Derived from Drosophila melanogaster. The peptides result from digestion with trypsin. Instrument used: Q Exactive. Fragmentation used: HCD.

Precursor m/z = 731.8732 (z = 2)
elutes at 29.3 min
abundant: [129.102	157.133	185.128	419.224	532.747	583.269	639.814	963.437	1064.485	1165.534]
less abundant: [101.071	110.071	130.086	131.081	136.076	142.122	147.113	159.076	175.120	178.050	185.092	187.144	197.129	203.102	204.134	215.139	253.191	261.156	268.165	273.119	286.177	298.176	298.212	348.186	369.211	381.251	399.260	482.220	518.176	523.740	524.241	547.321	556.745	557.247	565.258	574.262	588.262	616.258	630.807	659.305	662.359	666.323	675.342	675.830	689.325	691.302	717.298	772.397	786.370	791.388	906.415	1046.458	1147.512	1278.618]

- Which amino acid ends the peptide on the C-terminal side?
  Residue: lysine (K).

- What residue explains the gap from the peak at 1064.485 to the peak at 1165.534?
  The two peaks differ by 101.049; this matches threonine (T), residue mass 101.048.

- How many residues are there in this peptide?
  The peptide has 15 residues.

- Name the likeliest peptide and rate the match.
  LALTTGDEDKASGGK
Est. probability: 99%

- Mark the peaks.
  [(185.128, "b2+"), (1064.485, "y11+"), (963.437, "y10+"), (1165.534, "y12+"), (157.133, "a2+"), (583.269, "y12++"), (129.102, "y1-H2O+"), (532.747, "y11++"), (419.224, "y5+"), (639.814, "y13++"), (547.321, "y6+"), (215.139, "LT internal"), (298.212, "b3+"), (348.186, "y4+"), (791.388, "y8+"), (187.144, "LT-CO internal"), (906.415, "y9+"), (147.113, "y1+"), (261.156, "y3+"), (1278.618, "y13+"), (286.177, "ALT internal"), (482.220, "y10++"), (204.134, "y2+"), (159.076, "TG internal"), (197.129, "LT-H2O internal"), (130.086, "y1-NH3+"), (185.092, "TT-H2O internal"), (630.807, "y13-H2O++"), (131.081, "TG-CO internal"), (268.165, "ALT-H2O internal"), (399.260, "b4+"), (574.262, "y12-H2O++"), (524.241, "y11-H2O++ 13C"), (523.740, "y11-H2O++"), (203.102, "TT internal"), (1147.512, "y12-H2O+"), (381.251, "b4-H2O+"), (273.119, "ASGG internal"), (666.323, "y14-H2O++")]

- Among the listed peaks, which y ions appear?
  y1, y2, y3, y4, y5, y6, y8, y9, y10, y11, y12 and y13.

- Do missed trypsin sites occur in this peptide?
  Yes; the enzyme missed 1, after K10.

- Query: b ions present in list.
  b2, b3 and b4.

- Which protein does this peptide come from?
  RNA helicase (Rs1, Q7JQN4), residues 601 to 615.